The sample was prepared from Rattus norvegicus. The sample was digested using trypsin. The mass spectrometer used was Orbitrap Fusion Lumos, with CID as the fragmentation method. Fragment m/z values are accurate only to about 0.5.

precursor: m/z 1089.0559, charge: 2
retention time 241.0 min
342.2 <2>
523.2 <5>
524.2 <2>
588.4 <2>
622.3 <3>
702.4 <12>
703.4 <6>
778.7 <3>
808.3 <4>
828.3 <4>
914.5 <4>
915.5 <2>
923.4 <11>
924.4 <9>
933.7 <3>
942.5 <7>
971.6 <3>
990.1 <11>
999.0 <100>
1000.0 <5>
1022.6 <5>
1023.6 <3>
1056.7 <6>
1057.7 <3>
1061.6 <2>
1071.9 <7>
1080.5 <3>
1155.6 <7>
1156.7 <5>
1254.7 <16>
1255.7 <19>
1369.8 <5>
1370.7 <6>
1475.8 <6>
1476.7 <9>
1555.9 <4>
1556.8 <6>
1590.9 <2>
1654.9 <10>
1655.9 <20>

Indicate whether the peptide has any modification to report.
Yes, specifically a TMT 6/10/11-plex tag on the N-terminus.

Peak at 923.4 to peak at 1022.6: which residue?
Measured gap 99.2 versus residue mass 99.1: a match to valine (V).

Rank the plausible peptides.
(+229.16)-TGLSNPDGLAVDWVGGNLY (firm, 99%)

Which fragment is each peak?
y5	523.2
y5 isotope	524.2
b4	588.4
y6	622.3
b5	702.4
b5 isotope	703.4
y7	808.3
b7	914.5
b7 isotope	915.5
y8	923.4
b8	971.6
y9	1022.6
y9 isotope	1023.6
a9	1056.7
b10	1155.6
b10 isotope	1156.7
b11	1254.7
b12	1369.8
y14	1475.8
b13	1555.9
b14	1654.9

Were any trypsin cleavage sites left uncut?
The peptide contains none.

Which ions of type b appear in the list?
b4, b5, b7, b8, b10, b11, b12, b13 and b14.